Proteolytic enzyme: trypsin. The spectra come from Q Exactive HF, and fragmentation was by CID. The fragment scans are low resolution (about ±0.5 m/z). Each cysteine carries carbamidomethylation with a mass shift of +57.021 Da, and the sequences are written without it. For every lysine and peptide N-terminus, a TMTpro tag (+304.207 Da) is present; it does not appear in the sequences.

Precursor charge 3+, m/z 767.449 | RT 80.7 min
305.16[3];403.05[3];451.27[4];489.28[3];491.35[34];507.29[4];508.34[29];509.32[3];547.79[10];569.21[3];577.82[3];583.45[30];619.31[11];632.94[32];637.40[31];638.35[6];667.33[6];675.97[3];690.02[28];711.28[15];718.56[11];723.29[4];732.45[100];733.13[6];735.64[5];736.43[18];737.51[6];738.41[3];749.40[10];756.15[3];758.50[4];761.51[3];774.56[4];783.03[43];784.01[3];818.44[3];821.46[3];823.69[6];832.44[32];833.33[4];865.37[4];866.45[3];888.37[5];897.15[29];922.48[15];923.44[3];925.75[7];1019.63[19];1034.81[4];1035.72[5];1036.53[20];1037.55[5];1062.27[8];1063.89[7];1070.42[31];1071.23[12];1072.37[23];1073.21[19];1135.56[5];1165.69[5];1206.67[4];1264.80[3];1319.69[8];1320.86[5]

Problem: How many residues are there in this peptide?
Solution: A total of 13 residues.

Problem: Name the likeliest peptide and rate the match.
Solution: KEDIAVNGEVEGK [0.99]

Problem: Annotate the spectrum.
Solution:
ion	m/z
y1	451.27
y2	508.34
y3	637.40
y4	736.43
y5	865.37
y6	922.48
y7	1036.53
y8	1135.56
y9	1206.67
y10	1319.69
b3++	491.35
b4++	547.79
b5	1165.69
b5++	583.45
b6	1264.80
b6++	632.94
b7++	690.02
b8++	718.56
b9++	783.03
b10++	832.44
b11++	897.15
y3-H2O	619.31
y2 13C	509.32
y3 13C	638.35
y6 13C	923.44
y7 13C	1037.55
y10 13C	1320.86

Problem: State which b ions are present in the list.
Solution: b3, b4, b5, b6, b7, b8, b9, b10 and b11.

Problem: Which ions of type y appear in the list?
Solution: y1, y2, y3, y4, y5, y6, y7, y8, y9 and y10.

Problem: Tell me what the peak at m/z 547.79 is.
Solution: Assignment for m/z 547.79: b4++, i.e. the first 4 residues (KEDI), charge 2+.

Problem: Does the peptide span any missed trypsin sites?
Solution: 1; cleavage was missed after K1.